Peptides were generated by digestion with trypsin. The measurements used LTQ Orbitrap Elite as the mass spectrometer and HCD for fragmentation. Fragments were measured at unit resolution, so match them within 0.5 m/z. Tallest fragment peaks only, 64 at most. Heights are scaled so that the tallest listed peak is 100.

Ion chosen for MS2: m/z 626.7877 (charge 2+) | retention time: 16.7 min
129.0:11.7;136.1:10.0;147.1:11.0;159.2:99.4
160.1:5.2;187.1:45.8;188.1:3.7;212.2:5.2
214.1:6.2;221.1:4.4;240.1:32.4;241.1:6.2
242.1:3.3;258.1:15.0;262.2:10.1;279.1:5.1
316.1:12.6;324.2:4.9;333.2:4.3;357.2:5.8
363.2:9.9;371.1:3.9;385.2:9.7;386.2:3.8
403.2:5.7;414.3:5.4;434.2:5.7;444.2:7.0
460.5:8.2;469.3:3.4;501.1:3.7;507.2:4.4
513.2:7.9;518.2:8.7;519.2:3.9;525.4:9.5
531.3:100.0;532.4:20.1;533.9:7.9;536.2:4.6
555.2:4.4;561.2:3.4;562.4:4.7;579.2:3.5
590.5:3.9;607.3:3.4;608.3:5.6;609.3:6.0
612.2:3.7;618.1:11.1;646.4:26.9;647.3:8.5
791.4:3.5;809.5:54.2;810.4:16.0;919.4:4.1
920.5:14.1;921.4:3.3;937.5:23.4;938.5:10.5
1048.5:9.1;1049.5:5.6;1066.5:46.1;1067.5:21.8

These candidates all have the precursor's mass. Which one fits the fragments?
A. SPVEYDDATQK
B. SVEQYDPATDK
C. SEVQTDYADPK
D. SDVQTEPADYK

B; SVEQYDPATDK.

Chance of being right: 0.99
Marked peaks:
136.1 immonium Y
147.1 y1
159.2 a2
187.1 b2
262.2 y2
316.1 b3
363.2 y3
434.2 y4
444.2 b4
469.3 y8++
513.2 y5-H2O
531.3 y5
532.4 y5 isotope
533.9 y9++
607.3 b5
618.1 parent-H2O++
646.4 y6
647.3 y6 isotope
809.5 y7
810.4 y7 isotope
919.4 y8-H2O
920.5 y8-NH3
921.4 y8-NH3 isotope
937.5 y8
938.5 y8 isotope
1048.5 y9-H2O
1066.5 y9
1067.5 y9 isotope